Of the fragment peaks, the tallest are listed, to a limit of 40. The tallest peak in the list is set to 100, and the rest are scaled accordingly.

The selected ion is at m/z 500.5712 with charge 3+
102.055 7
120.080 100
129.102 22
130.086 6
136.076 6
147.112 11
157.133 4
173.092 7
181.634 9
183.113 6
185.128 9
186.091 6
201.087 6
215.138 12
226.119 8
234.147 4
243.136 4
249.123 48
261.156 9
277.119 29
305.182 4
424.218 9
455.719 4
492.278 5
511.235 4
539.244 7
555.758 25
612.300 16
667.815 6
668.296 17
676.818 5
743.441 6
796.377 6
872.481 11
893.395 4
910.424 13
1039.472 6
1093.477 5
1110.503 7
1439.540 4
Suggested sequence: FEIAENKEDYNK
Assignment confidence: 99%
PTMs: none
Elemental formula: C66H98N16O24
Error: -1.5 ppm
Cleavages seen: 11 of 11
Precursor neutral mass: 1498.692 Da
Cleavage: one end was not made by the enzyme
Ion assignments:
102.055 7 immonium E
120.080 100 immonium F
129.102 22 y1-H2O
130.086 6 y1-NH3
136.076 6 immonium Y
147.112 11 y1
157.133 4 internal IA-CO
173.092 7 internal AE-CO
181.634 9 none
183.113 6 none
185.128 9 internal IA
186.091 6 none
201.087 6 internal AE
215.138 12 internal EI-CO
226.119 8 none
234.147 4 none
243.136 4 internal EI
249.123 48 a2
261.156 9 y2
277.119 29 b2
305.182 4 none
424.218 9 y3
455.719 4 y7^2+
492.278 5 none
511.235 4 y8-H2O^2+
539.244 7 y4
555.758 25 y9^2+
612.300 16 y10^2+
667.815 6 y11-H2O^2+
668.296 17 y5
676.818 5 y11^2+
743.441 6 none
796.377 6 y6
872.481 11 none
893.395 4 y7-NH3
910.424 13 y7
1039.472 6 y8
1093.477 5 y9-NH3
1110.503 7 y9
1439.540 4 none

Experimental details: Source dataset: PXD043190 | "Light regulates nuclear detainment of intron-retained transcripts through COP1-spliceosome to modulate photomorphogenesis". Material from Arabidopsis thaliana was analysed. Recorded for this sample: genotype: DCS2 overexpression (YFP tag); treatment: immunoprecipitation bait DCS2 (YFP tag). Protein digestion was performed with trypsin. Acquisition: HCD on Orbitrap Fusion.